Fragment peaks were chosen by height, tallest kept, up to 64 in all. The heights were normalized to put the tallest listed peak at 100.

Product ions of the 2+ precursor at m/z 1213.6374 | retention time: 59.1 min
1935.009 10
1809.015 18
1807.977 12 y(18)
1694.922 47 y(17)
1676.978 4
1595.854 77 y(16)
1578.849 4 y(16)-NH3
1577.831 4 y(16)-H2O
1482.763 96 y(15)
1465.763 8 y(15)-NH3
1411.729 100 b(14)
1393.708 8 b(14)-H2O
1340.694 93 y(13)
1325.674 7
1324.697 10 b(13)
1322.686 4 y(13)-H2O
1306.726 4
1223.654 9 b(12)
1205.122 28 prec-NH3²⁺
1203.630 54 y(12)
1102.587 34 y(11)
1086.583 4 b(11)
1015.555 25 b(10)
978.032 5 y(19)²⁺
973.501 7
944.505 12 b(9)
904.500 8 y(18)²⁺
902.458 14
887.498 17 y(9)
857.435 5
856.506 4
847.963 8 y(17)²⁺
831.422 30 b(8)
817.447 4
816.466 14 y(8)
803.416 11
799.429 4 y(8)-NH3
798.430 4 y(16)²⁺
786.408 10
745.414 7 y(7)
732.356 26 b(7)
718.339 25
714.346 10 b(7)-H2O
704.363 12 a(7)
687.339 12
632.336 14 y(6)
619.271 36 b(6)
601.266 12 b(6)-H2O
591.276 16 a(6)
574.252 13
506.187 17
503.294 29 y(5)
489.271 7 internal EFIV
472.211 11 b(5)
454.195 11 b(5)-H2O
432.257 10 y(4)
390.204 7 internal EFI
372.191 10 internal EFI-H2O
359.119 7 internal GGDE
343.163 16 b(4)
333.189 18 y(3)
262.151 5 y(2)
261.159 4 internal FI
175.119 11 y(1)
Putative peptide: LGGDEFIVLAAHTSQAALEAVASR (confident)
Mods: none | Monoisotopic mass: 2425.2601 Da | Precursor error: +0.0 ppm | Share of listed intensity explained: 86% | Cleavages seen: 20 of 23 | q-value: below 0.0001 | Measured neutral mass: 2425.260 Da

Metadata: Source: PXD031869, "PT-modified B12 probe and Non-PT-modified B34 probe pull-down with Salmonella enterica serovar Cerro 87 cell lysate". The sample was prepared from Salmonella enterica subsp. enterica serovar Cerro. Peptides were produced with trypsin as the protease. The experiment used Q Exactive as its mass spectrometer.